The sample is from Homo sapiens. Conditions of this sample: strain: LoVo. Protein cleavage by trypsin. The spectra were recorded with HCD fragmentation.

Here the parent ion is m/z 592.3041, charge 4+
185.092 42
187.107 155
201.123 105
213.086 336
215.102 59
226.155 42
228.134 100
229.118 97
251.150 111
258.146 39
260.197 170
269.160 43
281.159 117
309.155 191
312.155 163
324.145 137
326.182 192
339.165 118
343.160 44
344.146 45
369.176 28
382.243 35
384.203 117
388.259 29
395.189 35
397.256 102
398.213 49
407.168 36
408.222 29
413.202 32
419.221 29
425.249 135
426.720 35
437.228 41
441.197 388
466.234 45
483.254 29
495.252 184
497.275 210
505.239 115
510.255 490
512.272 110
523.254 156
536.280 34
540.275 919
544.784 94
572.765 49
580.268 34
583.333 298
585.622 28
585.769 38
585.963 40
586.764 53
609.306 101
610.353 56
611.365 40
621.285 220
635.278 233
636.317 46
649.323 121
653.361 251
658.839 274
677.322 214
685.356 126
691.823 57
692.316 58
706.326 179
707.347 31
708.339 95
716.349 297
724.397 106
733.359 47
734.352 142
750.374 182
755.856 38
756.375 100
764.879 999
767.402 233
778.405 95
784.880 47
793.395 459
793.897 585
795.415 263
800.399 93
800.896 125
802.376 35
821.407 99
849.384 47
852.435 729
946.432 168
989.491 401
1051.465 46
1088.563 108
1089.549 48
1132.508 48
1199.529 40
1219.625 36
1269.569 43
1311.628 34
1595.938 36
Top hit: [+43.0058]-GPKVDINAPDVEVHGPDWHLK, confident
PTMs: carbamylation on the N-terminus | Chemical formula: C106H160N30O32 | Monoisotopic mass: 2365.1815 Da | Share of listed intensity explained: 67% | Bond coverage: 16 of 20 | Protein's organism: Homo sapiens | Order not fixed by the main ion series: G1-K3, P16-D17, L20-K21
Peak identities:
185.092,internal PD-CO
187.107,internal VD-CO
201.123,internal DI-CO
213.086,internal PD
215.102,internal VD
226.155,internal PK
228.134,internal IN
229.118,internal DI
251.150,internal HL
260.197,y(2)
309.155,b(3)-NH3
312.155,internal PDV
324.145,internal WH
326.182,b(3)
343.160,internal DIN
344.146,internal DVE
384.203,b(7)++
397.256,y(3)
398.213,y(6)++
407.168,internal HGPD
408.222,b(4)-NH3
425.249,b(4)
426.720,y(7)++
437.228,internal WHL
441.197,internal PDVE
495.252,y(8)++
510.255,y(13)+++
523.254,b(5)-NH3
540.275,b(5)
544.784,y(9)++
583.333,y(4)
609.306,y(10)++
653.361,b(6)
658.839,y(11)++
677.322,internal PDVEVH
707.347,y(12)-H2O++
716.349,y(12)++
750.374,b(7)-NH3
756.375,y(13)-NH3++
764.879,y(13)++
767.402,b(7)
795.415,y(6)
800.399,y(14)++
800.896,y(14)++ iso1
821.407,b(8)-NH3
852.435,y(7)
989.491,y(8)
1088.563,y(9)